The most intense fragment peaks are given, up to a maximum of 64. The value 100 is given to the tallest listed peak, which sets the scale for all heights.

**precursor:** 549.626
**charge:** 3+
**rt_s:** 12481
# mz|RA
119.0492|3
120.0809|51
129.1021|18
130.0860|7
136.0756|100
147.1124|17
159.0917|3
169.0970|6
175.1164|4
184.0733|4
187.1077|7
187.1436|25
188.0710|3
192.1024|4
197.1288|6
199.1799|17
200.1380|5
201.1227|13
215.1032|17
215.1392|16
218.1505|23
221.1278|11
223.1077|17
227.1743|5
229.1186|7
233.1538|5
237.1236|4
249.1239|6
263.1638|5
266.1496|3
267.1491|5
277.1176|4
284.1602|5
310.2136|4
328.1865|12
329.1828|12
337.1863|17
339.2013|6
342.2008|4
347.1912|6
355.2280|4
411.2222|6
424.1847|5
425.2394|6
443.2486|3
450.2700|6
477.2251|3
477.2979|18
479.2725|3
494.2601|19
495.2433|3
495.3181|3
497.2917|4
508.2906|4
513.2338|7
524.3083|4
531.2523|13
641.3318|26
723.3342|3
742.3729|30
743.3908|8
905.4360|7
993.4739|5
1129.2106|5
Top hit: VDLITLSYTFFEAK [99%]
Modified residues: none
Molecular formula: C79H119N15O23
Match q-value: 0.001
From protein: Cytochrome c oxidase assembly protein COX11, mitochondrial (LOC115497612, A0A674HI19)
Position in protein: 307-320
Order not shown by the fragments: V1-D2, I4-S7
Assigned peaks:
147.1124 y1
218.1505 y2
347.1912 y3
494.2601 y4
641.3318 y5
742.3729 y6
905.4360 y7
215.1032 b2
328.1865 b3
129.1021 y1-H2O
130.0860 y1-NH3
200.1380 y2-H2O
201.1227 y2-NH3
329.1828 y3-H2O
477.2251 y4-NH3
524.3083 b5-H2O
187.1077 a2
187.1436 internal IT-CO
197.1288 internal IT-H2O
199.1799 internal LI-CO
215.1392 internal IT
221.1278 internal TF-CO
227.1743 internal LI
229.1186 internal DL
249.1239 internal TF
277.1176 internal FE
342.2008 internal DLI
424.1847 internal FFE
443.2486 internal DLIT
120.0809 F immonium
136.0756 Y immonium

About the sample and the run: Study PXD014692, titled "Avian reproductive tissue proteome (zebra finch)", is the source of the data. Taxon: Taeniopygia guttata. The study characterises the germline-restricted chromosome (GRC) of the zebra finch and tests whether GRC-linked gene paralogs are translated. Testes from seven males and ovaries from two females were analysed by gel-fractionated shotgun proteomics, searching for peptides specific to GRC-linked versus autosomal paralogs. Gonads dounced in RIPA buffer, 150 µg protein run on NuPAGE gel, 4 molecular-weight fractions per sample, in-gel trypsin digestion, StageTip desalting; EASY-nLC 1200 C18 215-min gradient, Q Exactive HF Top20 DDA, MaxQuant LFQ. Proteolytic enzyme: trypsin. Dissociation method: HCD.